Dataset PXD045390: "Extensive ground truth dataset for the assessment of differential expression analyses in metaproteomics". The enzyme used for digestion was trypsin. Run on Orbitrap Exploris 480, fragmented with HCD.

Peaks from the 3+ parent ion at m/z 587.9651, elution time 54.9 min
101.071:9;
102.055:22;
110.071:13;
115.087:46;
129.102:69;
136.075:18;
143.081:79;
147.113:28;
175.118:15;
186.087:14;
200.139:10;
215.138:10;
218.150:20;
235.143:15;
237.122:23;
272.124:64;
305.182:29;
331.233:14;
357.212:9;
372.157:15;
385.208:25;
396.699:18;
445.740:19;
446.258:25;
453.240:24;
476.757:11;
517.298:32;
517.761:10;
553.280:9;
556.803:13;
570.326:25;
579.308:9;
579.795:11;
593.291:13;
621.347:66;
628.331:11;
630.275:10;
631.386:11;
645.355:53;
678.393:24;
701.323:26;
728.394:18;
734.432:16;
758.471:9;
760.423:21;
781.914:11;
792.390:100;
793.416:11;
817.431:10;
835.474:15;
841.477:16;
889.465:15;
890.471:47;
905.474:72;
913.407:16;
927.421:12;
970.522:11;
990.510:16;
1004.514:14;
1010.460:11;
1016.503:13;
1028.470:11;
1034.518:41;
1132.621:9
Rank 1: TYEHVAPETIGNFRK, probability 90%
Elemental formula: C79H120N22O24; Monoisotopic mass: 1760.8846 Da; Precursor error: -6.3 ppm; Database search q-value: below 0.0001; Order not fixed by the main ion series: T1-V5, P7-E8, G11-R14
Identified fragments:
m/z 102.055: imm(E)
m/z 110.071: imm(H)
m/z 129.102: y1-H2O+
m/z 136.075: imm(Y)
m/z 147.113: y1+
m/z 237.122: a2+
m/z 621.347: y5+
m/z 701.323: b6+
m/z 734.432: y6+
m/z 835.474: y7+
m/z 927.421: b8+
m/z 1010.460: b9-H2O+
m/z 1028.470: b9+
m/z 1132.621: y10+
Probably co-isolated: AAELM[+15.9949]QADLAK (2+, m/z 588.80): b2+ 143.081, y2+ 218.150, b3+ 272.124, y3+ 331.233, b4+ 385.208, y4+ 446.258, y5+ 517.298, y6+ 645.355, y7+ 792.390, y8+ 905.474, y9+ 1034.518